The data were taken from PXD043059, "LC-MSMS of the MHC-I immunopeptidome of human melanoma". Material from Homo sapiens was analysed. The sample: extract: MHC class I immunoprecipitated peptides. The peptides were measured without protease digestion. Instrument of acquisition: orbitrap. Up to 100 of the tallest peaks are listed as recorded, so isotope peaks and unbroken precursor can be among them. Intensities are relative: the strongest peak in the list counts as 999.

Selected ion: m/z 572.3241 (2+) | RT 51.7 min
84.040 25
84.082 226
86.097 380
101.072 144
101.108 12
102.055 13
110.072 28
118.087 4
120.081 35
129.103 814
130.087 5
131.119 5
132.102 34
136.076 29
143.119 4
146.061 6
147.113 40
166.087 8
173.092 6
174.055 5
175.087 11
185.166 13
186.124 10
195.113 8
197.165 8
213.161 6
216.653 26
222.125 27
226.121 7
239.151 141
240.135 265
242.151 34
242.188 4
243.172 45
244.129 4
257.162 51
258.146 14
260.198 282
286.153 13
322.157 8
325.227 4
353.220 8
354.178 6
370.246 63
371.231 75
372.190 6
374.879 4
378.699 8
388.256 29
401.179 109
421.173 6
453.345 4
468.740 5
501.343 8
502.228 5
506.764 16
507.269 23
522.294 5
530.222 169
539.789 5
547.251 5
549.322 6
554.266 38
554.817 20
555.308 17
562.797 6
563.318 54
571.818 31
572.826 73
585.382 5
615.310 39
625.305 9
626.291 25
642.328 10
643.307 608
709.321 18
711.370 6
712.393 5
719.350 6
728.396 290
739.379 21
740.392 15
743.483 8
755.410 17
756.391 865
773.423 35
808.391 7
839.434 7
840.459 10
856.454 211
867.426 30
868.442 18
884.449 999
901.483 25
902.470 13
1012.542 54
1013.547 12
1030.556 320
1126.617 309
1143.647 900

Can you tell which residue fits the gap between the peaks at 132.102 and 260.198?
The peaks are 128.096 apart, matching lysine (K) with residue mass 128.095.

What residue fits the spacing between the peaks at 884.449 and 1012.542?
Gap 128.093: lysine (K), residue mass 128.095.

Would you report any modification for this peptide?
No modification to report.

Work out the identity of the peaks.
Imm-K-NH3 84.082, Imm-L/I 86.097, Imm-Q 101.072, Imm-K 101.108, Imm-E 102.055, y1 132.102, int(IQ) 242.151, y2-H2O 242.188, y2-NH3 243.172, int(QK) 257.162, y2 260.198, b2 286.153, b5(2+) 322.157, y3-H2O 370.246, y3-NH3 371.231, b6(2+) 378.699, y3 388.256, b3 401.179, y4 501.343, a4 502.228, b4 530.222, prec-H2O(2+) 563.318, a5 615.310, b5 643.307, a6 728.396, b6 756.391, a7 856.454, b7-NH3 867.426, b7 884.449, b8 1012.542, b8 M+1 1013.547, prec 1143.647

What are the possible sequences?
REDELIQKI
Est. probability: 99%
Competing matches: none in contention

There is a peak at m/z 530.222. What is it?
m/z 530.222, ion b4, the first 4 residues (REDE), charge 1+.

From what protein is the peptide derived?
bMERB domain-containing protein 1 (BMERB1, Q96MC5), residues 112 to 120.

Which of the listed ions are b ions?
b2, b3, b4, b5, b6, b7 and b8.

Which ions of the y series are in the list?
y1, y2, y3 and y4.